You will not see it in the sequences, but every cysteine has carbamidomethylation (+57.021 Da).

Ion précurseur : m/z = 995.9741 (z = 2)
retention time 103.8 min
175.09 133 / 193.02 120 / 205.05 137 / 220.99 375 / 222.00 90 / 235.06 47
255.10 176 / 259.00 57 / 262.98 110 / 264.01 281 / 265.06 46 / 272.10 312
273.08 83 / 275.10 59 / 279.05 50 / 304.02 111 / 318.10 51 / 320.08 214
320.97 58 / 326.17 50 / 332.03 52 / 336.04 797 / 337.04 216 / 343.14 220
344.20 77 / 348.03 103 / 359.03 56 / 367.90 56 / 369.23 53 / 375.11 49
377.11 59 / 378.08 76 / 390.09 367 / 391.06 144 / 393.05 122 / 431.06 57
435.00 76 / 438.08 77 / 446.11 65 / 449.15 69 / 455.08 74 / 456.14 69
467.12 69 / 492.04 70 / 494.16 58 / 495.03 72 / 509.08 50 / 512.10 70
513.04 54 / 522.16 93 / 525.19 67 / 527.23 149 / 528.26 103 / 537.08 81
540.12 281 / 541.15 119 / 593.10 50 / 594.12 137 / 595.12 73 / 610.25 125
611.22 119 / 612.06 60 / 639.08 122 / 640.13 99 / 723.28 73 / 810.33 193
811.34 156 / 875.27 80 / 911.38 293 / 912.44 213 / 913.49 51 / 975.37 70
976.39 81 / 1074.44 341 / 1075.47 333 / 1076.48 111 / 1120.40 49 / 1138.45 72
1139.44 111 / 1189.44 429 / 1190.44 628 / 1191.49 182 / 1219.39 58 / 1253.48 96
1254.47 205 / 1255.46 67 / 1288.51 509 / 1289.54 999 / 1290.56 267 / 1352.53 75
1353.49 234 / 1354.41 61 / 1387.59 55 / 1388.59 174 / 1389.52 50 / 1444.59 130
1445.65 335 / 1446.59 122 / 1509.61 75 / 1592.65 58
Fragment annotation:
175.09,y(1)
193.02,a(2)
220.99,b(2)
255.10,y(2)-NH3
272.10,y(2)
318.10,b(3)-H2O
326.17,y(3)-NH3
336.04,b(3)
343.14,y(3)
455.08,a(4)
512.10,a(5)
522.16,b(5)-H2O
527.23,y(5)
540.12,b(5)
541.15,b(5) M+1
639.08,b(6)
1138.45,y(10)
1253.48,y(11)
1289.54,a(12)
Suggested sequence: M[Dioxidation]GDFGVVDYTSLM[Oxidation]ALAPR [90%]
Mods: dioxidation on M1 and oxidation on M13
Chemical formula: C86H135N21O29S2
Theoretical neutral mass: 1989.9176 Da
Intensity explained: 29%
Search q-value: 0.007

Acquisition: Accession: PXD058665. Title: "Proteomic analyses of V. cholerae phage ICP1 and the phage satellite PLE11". Species in the dataset: Vibrio cholerae O1 biovar El Tor str. N16961 and Vibrio phage ICP1_2006_E. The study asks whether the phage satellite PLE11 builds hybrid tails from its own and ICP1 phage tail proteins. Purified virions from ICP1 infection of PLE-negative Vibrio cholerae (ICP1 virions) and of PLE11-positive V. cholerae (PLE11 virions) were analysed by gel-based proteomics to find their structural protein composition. Sample conditions: strain: ICP1_2006_Dha_E deltaCRISPR deltacas2-3; material: purified ICP1 virions; genotype: PLE-negative host; treatment: infection with ICP1_2006_Dha_E deltaCRISPR deltacas2-3 at MOI 2.5. Protease: trypsin. MS instrument: Orbitrap Fusion Lumos | fragmentation: HCD. Fragment masses are of low resolution, good to about 0.5 m/z.